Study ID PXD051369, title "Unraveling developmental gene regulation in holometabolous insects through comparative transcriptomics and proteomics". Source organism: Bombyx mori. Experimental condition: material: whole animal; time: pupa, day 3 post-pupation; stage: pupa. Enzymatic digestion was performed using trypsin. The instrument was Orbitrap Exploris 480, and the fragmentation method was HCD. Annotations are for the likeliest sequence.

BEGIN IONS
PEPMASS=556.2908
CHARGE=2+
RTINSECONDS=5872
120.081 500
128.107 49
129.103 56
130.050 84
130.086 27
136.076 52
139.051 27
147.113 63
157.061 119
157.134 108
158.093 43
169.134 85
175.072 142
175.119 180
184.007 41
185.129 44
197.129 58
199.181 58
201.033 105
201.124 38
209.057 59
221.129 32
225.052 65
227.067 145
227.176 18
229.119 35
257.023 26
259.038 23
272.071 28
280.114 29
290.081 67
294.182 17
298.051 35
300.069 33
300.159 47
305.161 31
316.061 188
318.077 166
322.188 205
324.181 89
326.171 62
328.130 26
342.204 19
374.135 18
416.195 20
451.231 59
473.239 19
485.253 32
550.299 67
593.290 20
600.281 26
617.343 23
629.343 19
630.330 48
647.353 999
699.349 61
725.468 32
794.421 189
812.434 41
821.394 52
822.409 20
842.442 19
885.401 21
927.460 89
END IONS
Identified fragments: 120.08 (imm F) | 136.08 (imm Y) | 157.13 (a2) | 158.09 (y1-NH3) | 175.12 (y1) | 185.13 (b2) | 300.16 (b3) | 342.20 (internal LDI) | 485.25 (y3) | 600.28 (y4) | 699.35 (y5) | 794.42 (y6-H2O) | 812.43 (y6) | 927.46 (y7)
Match: ALDIVDFYR (good)
Chemical formula: C52H78N12O15; Monoisotopic mass: 1110.5710 Da; Precursor error: -3.5 ppm; Share of listed intensity explained: 28%; Cleavages seen: 6 of 8; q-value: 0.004; Protein: Autophagy-related protein 9 (A0A8R2GEE7); Residues whose order the peaks leave open: A1-L2, F7-Y8